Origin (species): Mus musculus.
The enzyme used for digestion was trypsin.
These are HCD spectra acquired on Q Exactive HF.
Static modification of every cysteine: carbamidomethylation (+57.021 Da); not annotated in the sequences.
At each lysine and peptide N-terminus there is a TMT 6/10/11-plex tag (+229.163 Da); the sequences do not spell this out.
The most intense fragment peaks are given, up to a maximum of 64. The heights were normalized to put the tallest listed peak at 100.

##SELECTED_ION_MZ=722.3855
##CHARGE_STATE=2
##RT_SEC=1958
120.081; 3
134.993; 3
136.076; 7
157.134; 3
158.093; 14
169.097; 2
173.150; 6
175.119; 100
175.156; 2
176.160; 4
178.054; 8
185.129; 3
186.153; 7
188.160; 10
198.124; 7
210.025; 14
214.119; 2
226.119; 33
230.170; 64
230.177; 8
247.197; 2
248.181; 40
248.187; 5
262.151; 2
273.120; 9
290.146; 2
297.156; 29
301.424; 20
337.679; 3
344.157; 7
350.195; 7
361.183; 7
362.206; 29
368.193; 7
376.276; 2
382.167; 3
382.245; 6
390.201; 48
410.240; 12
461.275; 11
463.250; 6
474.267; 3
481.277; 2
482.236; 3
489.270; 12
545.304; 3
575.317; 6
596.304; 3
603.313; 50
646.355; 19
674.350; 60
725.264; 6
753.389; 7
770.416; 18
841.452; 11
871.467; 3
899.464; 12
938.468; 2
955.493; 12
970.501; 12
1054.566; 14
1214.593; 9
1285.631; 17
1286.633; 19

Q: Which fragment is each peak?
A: {"175.119": "y(1)", "290.146": "y(2)", "361.183": "y(3)", "474.267": "y(4)", "545.304": "y(5)", "770.416": "y(7)", "841.452": "y(8)", "955.493": "y(9)", "1054.566": "y(10)", "390.201": "b(1)", "489.270": "b(2)", "603.313": "b(3)", "674.350": "b(4)", "899.464": "b(6)", "970.501": "b(7)", "158.093": "y(1)-17", "273.120": "y(2)-17", "344.157": "y(3)-17", "938.468": "y(9)-17", "753.389": "b(5)-18", "362.206": "a(1)", "461.275": "a(2)", "575.317": "a(3)", "646.355": "a(4)", "871.467": "a(6)", "157.134": "int. AI-28", "169.097": "int. AP", "185.129": "int. AI", "198.124": "int. PQ-28", "214.119": "int. VN", "226.119": "int. PQ", "297.156": "int. APQ", "368.193": "int. APQA", "410.240": "int. PQAI", "481.277": "int. PQAIA", "596.304": "int. PQAIAD", "230.170": "intact tag"}

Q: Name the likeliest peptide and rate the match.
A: CVNAPQAIADR (secure, 99%)